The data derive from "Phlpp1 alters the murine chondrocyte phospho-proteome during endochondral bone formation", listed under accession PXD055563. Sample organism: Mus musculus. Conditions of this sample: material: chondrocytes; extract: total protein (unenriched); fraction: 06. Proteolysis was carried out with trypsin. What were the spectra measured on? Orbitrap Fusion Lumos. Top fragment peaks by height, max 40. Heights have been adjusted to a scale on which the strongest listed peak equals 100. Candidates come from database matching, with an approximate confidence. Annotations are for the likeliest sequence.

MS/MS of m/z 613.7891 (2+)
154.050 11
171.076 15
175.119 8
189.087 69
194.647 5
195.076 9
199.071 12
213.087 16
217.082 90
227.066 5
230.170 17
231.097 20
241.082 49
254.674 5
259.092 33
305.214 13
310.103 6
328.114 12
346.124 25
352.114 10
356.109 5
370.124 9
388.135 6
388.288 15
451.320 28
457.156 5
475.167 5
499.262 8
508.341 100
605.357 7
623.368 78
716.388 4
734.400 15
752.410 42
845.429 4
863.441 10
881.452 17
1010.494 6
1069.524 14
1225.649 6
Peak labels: 451.320 = y1 +K[TMTpro]; 508.341 = y2 +G; 623.368 = y3 +D; 752.410 = y4 +E; 881.452 = y5 +E; 1010.494 = y6 +E; 217.082 = b2 +SE; 346.124 = b3 +E; 475.167 = b4 +E; 605.357 = y3-H2O; 734.400 = y4-H2O; 863.441 = y5-H2O; 199.071 = b2-H2O; 328.114 = b3-H2O; 457.156 = b4-H2O; 189.087 = a2; 231.097 = int. EE-CO; 241.082 = int. EE-H2O; 259.092 = int. EE; 370.124 = int. EEE-H2O; 388.135 = int. EEE; 305.214 = cleaved tag
Best match: SEEEEDGK[TMTpro] (confidence 99%)
Calculated mass: 1225.5635 Da
Mass error: +0.1 ppm
Share of listed intensity explained: 80%
Bonds covered: 6 of 7
Taxon: Mus musculus
Precursor neutral mass: 1225.564 Da
Stretches of unproven order: S1-E2